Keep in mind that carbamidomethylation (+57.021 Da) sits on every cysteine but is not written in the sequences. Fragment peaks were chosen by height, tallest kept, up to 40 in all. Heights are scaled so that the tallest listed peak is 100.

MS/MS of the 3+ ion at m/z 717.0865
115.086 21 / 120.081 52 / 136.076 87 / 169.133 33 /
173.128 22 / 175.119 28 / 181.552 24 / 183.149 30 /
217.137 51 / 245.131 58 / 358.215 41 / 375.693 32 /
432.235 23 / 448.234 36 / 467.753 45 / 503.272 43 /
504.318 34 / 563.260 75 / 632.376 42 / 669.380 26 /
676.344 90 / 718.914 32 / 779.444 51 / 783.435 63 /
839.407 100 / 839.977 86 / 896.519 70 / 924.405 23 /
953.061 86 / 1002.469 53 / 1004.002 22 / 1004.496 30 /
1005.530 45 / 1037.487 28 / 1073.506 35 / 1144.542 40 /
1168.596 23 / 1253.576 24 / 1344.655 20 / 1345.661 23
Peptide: unassigned
Neutral mass: 2148.238 Da

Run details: The study covers Escherichia coli and Homo sapiens. Conditions of this sample: strain: A549; material: cells; treatment: 4% formaldehyde fixation; dose: 1 mM labeling reagent; time: 30 min labeling; medium: Ham's F-12K with 10% FBS. The peptides come from proteins digested with trypsin. Setup: Orbitrap Eclipse, HCD.